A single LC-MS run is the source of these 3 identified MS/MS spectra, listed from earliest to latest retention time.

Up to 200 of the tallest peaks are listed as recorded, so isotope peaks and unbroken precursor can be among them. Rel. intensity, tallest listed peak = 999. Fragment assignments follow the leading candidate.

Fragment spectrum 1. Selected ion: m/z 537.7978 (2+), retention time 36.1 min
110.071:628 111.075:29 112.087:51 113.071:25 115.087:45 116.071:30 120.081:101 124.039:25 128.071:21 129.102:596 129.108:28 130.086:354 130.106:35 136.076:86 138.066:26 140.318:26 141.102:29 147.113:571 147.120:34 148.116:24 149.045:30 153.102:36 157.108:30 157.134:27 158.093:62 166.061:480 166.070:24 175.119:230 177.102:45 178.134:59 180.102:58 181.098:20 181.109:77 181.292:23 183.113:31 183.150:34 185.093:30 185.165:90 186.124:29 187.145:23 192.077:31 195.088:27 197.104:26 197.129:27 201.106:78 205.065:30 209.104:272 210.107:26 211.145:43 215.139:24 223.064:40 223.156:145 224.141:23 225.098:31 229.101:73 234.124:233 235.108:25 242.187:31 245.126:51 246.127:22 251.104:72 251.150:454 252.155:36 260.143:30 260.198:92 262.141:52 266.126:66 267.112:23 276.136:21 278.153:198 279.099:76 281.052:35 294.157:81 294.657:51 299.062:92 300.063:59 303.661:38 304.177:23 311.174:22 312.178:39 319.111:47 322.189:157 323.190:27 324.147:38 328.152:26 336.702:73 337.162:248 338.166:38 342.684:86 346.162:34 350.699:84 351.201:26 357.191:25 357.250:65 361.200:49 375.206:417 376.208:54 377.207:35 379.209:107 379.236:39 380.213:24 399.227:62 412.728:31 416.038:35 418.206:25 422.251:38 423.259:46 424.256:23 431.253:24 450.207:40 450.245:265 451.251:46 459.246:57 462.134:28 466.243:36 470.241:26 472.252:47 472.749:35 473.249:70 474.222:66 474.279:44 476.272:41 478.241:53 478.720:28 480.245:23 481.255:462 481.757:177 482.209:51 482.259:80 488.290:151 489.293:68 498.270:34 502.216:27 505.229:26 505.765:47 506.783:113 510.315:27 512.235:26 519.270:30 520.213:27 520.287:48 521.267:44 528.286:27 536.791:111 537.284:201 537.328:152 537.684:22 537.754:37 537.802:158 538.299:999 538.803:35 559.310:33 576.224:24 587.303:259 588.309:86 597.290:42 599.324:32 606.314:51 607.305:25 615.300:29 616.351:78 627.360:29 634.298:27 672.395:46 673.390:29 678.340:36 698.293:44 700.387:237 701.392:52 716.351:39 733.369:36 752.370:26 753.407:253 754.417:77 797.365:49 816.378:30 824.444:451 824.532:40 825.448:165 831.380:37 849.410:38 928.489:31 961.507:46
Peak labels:
147.11 → y1
278.15 → y2
375.21 → y3
488.29 → y4
616.35 → y5
753.41 → y6
377.21 → y6++
824.44 → y7
412.73 → y7++
961.51 → y8
481.26 → y8++
251.15 → b2
322.19 → b3
459.25 → b4
587.30 → b5
294.16 → b5++
700.39 → b6
350.70 → b6++
399.23 → b7++
928.49 → b8
129.10 → y1-H2O
130.09 → y1-NH3
260.14 → y2-H2O
599.32 → y5-NH3
304.18 → b3-H2O
223.16 → a2
431.25 → a4
559.31 → a5
672.40 → a6
181.11 → int HA-CO
183.15 → int LP-CO
201.11 → int PM-CO
209.10 → int HA
211.15 → int LP
229.10 → int PM
266.13 → int HQ
337.16 → int AHQ
346.16 → int HAH
379.21 → int HQL
450.25 → int AHQL
470.24 → int QLPM
474.22 → int HAHQ
110.07 → Imm-H
111.08 → Imm-H isotope
130.11 → y1-H2O isotope
148.12 → y1 isotope
210.11 → int HA isotope
252.16 → b2 isotope
294.66 → b5++ isotope
323.19 → b3 isotope
338.17 → int AHQ isotope
351.20 → b6++ isotope
376.21 → y3 isotope
380.21 → int HQL isotope
451.25 → int AHQL isotope
481.76 → y8++ isotope
482.26 → y8++ 2nd isotope
489.29 → y4 isotope
588.31 → b5 isotope
701.39 → b6 isotope
754.42 → y6 isotope
825.45 → y7 isotope
Assignment: IHAHQLPMK (confidence 99%)
Error: +0.6 ppm
Residues whose order the peaks leave open: none

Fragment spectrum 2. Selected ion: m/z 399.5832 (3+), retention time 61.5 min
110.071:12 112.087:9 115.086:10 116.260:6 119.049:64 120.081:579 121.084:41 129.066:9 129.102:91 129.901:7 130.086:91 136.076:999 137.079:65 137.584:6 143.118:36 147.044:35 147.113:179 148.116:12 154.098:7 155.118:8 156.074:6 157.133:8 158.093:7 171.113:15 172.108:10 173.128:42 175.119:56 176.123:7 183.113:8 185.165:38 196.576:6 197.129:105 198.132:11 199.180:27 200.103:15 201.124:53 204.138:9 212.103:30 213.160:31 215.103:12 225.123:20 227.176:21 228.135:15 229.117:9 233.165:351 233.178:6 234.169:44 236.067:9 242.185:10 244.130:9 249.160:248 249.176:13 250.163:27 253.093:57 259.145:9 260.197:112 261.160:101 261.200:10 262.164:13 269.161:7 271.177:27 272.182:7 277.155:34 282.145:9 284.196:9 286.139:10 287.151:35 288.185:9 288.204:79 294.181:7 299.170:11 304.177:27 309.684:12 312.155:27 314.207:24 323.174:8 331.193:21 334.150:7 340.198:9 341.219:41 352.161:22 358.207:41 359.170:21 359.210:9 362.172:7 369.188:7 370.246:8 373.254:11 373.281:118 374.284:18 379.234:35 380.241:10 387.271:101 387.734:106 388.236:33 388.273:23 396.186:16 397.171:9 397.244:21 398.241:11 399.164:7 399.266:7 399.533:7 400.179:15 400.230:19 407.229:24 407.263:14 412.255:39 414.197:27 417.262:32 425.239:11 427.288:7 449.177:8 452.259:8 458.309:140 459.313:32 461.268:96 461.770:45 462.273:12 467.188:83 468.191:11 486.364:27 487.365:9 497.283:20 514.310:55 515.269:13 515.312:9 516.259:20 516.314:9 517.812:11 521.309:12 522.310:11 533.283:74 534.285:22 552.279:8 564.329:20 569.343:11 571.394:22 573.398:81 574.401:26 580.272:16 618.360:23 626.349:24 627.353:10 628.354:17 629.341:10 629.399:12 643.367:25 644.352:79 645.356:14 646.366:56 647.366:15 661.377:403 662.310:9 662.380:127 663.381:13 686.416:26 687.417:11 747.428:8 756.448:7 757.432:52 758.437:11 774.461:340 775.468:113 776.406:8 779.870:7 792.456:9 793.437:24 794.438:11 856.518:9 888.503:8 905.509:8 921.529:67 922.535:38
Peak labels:
175.12 → y1
288.20 → y2
387.27 → y3
458.31 → y4
571.39 → y5
686.42 → y6
856.52 → y8
213.16 → b2
341.22 → b3
412.26 → b4
626.35 → b6
158.09 → y1-NH3
271.18 → y2-NH3
370.25 → y3-NH3
792.46 → b8-H2O
185.17 → a2
112.09 → Imm-R-NH3
176.12 → y1 isotope
272.18 → y2-NH3 isotope
388.27 → y3 isotope
459.31 → y4 isotope
627.35 → b6 isotope
687.42 → y6 isotope
Assignment: IVQAVDIAVIR (confidence 90%)
Error: -0.9 ppm
Residues whose order the peaks leave open: I1-V2
Likely also present: DHVDIPNFLK, 3+, precursor 399.88. Ions: y1 147.11, b2 253.09, y2 260.20, b3 352.16, y3 407.26, b4 467.19, y4 521.31, b5 580.27, y5 618.36

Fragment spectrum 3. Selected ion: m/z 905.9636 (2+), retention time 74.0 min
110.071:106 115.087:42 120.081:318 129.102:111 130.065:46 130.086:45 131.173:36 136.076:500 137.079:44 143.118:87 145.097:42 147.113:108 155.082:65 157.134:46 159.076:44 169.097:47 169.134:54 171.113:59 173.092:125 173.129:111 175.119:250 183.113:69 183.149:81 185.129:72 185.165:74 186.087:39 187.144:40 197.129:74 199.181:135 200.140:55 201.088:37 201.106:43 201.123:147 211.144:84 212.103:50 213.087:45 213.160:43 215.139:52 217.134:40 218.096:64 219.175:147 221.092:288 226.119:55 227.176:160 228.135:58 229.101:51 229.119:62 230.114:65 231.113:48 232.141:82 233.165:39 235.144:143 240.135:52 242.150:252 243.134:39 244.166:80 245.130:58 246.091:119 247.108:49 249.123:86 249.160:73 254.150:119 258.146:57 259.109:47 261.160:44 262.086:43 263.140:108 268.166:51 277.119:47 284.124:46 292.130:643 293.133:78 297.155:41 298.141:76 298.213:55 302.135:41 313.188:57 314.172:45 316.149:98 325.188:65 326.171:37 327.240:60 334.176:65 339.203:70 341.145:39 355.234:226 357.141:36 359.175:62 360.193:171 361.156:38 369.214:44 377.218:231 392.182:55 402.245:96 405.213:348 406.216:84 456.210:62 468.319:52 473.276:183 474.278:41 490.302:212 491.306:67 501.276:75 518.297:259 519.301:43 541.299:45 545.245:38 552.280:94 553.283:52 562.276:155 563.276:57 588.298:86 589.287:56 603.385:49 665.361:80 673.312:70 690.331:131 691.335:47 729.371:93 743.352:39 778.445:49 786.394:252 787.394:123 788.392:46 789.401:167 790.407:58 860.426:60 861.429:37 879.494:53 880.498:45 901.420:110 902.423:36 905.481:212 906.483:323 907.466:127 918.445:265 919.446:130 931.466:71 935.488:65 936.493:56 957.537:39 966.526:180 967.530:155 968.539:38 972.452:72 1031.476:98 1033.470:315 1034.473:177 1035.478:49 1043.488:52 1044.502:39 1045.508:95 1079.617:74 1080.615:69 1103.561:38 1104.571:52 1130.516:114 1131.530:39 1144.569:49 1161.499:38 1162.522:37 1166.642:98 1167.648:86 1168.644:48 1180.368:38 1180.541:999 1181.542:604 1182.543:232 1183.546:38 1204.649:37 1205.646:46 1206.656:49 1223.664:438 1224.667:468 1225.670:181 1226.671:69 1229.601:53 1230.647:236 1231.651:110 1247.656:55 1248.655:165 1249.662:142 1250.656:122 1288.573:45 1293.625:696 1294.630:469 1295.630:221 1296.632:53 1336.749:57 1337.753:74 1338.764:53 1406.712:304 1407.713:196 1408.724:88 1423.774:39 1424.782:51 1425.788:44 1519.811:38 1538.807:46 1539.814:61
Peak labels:
175.12 → y1
232.14 → y2
402.25 → y4
562.28 → y5
690.33 → y6
789.40 → y7
918.45 → y8
1033.47 → y9
1180.54 → y10
1293.63 → y11
1406.71 → y12
221.09 → b2
292.13 → b3
405.21 → b4
518.30 → b5
778.45 → b7
545.25 → y5-NH3
673.31 → y6-NH3
901.42 → y8-NH3
1162.52 → y10-H2O
377.22 → a4
490.30 → a5
143.12 → int GL-CO
157.13 → int AL-CO
171.11 → int GL
185.13 → int AL
199.18 → int LL-CO
200.14 → int VQ-CO
201.12 → int EV-CO
227.18 → int LL
228.14 → int VQ
229.12 → int EV
233.17 → int IF-CO
242.15 → int GAL
261.16 → int IF
298.21 → int ALL
355.23 → int GALL
120.08 → Imm-F
136.08 → Imm-Y
137.08 → Imm-Y isotope
293.13 → b3 isotope
406.22 → b4 isotope
491.31 → a5 isotope
519.30 → b5 isotope
563.28 → y5 isotope
691.34 → y6 isotope
790.41 → y7 isotope
902.42 → y8-NH3 isotope
919.45 → y8 isotope
1034.47 → y9 isotope
1035.48 → y9 2nd isotope
1181.54 → y10 isotope
1182.54 → y10 2nd isotope
1183.55 → y10 3rd isotope
1294.63 → y11 isotope
1295.63 → y11 2nd isotope
1296.63 → y11 3rd isotope
1407.71 → y12 isotope
1408.72 → y12 2nd isotope
Assignment: YGALLIFDEVQC(cam)GLGR (confidence 99%)
Error: +2.4 ppm
Residues whose order the peaks leave open: Y1-G2, G13-L14

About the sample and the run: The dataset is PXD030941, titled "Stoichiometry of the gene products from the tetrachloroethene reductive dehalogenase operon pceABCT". Derived from Dehalobacter restrictus. Sonication lysis, ultracentrifugation into soluble and membrane fractions, RapiGest, reduction/alkylation, Trypsin/LysC digestion, C18 stage tip; nanoLC C18 150 min gradient on Orbitrap Exploris 480, DDA top10 HCD. Digested with trypsin. Instrument: Orbitrap Exploris 480 (fragmentation by HCD).